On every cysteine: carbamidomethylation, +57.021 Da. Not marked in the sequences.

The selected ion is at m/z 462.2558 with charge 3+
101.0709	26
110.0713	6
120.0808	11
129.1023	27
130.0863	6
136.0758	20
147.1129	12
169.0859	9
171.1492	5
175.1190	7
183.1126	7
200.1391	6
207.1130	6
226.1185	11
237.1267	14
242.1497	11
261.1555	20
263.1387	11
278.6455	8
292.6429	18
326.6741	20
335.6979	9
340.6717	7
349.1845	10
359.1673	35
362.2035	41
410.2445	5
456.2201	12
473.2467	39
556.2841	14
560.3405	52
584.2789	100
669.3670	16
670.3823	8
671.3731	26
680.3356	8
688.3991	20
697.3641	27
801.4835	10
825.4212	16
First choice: SRDPQLQVVTNK
Est. probability: 99%
Could also be: nothing close
Modifications: none
Calculated mass: 1383.7470 Da
Precursor mass error: -1.1 ppm
Intensity explained: 76%
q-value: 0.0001
Measured neutral mass: 1383.746 Da
What each peak is: 101.07 -> immonium Q, 129.10 -> y1-H2O, 130.09 -> y1-NH3, 147.11 -> y1, 226.12 -> PQ internal, 242.15 -> QL internal, 261.16 -> y2, 292.64 -> b5²⁺, 335.70 -> y6-H2O²⁺, 340.67 -> b6-NH3²⁺, 349.18 -> b6²⁺, 359.17 -> b3, 362.20 -> y3, 456.22 -> b4, 556.28 -> a5, 560.34 -> y5, 584.28 -> b5, 669.37 -> a6, 670.38 -> y6-H2O, 671.37 -> y6-NH3, 680.34 -> b6-NH3, 688.40 -> y6, 697.36 -> b6, 801.48 -> y7, 825.42 -> b7

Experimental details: The proteins underwent trypsin digestion. Instrument = Orbitrap Exploris 480; fragmentation = HCD.